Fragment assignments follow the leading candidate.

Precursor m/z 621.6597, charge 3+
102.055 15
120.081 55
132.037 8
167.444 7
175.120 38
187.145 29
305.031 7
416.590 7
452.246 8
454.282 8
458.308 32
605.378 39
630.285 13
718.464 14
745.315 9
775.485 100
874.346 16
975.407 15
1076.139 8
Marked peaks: 175.120 (y1+ +R), 458.308 (y4+ +GLL), 605.378 (y5+ +F), 718.464 (y6+ +L), 775.485 (y7+ +G), 630.285 (b6+), 745.315 (b7+ +N(deam)), 874.346 (b8+ +E), 975.407 (b9+ +T), 102.055 (imm E), 120.081 (imm F)
Peptide: DRAEASN(deam)ETIGLFGLLR (secure)
Elemental formula: C80H131N23O28
Backbone bonds with an ion: 9 of 16
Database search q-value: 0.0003
Source protein: Uncharacterized protein YjlC (yjlC, O34633)
Organism: Bacillus subtilis
Neutral mass: 1861.957 Da

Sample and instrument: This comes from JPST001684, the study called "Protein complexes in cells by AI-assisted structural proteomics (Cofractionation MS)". Sample from Bacillus subtilis subsp. subtilis str. 168. Recorded for this sample: strain: 168. Digestion was done with trypsin. Instrument: Q Exactive.